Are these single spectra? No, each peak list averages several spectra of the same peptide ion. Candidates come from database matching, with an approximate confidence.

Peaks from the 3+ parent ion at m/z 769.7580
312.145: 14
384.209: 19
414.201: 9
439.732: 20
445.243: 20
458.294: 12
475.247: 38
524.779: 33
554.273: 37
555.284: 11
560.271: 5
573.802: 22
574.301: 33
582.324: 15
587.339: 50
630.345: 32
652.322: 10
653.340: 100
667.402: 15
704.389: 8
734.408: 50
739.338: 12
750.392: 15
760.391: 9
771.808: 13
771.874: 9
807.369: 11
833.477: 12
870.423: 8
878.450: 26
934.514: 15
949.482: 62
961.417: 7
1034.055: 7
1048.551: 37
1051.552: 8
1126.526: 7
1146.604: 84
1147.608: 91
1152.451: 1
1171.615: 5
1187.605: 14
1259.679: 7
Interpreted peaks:
y5: 587.34
y6 +F: 734.41
y7 +V: 833.48
y8 +T: 934.51
y10 +PD: 1146.60
y10++: 573.80
y11 +L: 1259.68
y11++: 630.35
b5: 554.27
b6 +V: 653.34
b7 +P: 750.39
b8 +Q: 878.45
b9 +A: 949.48
b10 +V: 1048.55
b5 isotope: 555.28
y10 isotope: 1147.61
Proposed peptide: PVDIEVPQAVLPDTVFEAVLR 0.99
Mods: none; Formula: C106H171N25O32; Share of listed intensity explained: 64%; Cleavages seen: 11 of 20; Species: Zea mays

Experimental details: Taxonomy: Zea mays. Fragmentation technique: CID.